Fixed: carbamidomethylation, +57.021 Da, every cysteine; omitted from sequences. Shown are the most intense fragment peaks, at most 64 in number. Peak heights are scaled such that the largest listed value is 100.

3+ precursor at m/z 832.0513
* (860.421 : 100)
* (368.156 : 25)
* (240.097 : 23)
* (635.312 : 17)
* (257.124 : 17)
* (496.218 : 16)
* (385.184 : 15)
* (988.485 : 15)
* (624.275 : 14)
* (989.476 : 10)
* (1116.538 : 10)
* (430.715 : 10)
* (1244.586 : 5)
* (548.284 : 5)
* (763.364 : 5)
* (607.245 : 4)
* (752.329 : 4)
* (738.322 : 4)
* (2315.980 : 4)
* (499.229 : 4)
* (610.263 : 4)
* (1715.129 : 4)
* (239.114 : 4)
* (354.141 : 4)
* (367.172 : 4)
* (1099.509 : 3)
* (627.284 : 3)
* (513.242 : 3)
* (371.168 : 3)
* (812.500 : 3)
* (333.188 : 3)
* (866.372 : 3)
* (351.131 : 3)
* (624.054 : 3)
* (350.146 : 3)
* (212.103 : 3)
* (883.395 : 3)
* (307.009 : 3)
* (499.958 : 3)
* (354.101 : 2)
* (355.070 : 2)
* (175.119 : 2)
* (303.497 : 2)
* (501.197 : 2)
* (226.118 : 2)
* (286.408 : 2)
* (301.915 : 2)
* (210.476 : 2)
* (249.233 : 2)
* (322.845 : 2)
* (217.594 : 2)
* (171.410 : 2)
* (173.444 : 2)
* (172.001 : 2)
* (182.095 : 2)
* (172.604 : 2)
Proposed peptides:
#1 [Gln->pyro-Glu]-QQQQQQQQNQQQQPQSSQGTR [0.99]
Calculated monoisotopic mass: 2493.1341 Da; Taxon: Homo sapiens; Neutral mass: 2493.132 Da; Order taken from the database: Q1-Q2, Q7-Q10, S17-Q18, G19-T20
Assignments: 175.119 y1, 333.188 y3, 548.284 y5, 635.312 y6, 763.364 y7, 860.421 y8, 430.715 y8 2+, 988.485 y9, 1116.538 y10, 1244.586 y11, 240.097 b2, 368.156 b3, 496.218 b4, 624.275 b5, 752.329 b6, 1099.509 y10-NH3, 350.146 b3-H2O, 351.131 b3-NH3, 607.245 b5-NH3, 212.103 a2, 226.118 QP internal, 257.124 QQ internal, 371.168 QQN internal, 385.184 QQQ internal, 499.229 QQQN internal, 513.242 QQQQ internal

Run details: The sample is from Homo sapiens. Recorded for this sample: strain: U2OS; treatment: untreated; time: 0 h; extract: His10-SUMO-2 conjugate purification (denaturing). Peptides were produced with trypsin as the protease. Precursor fragmentation: HCD.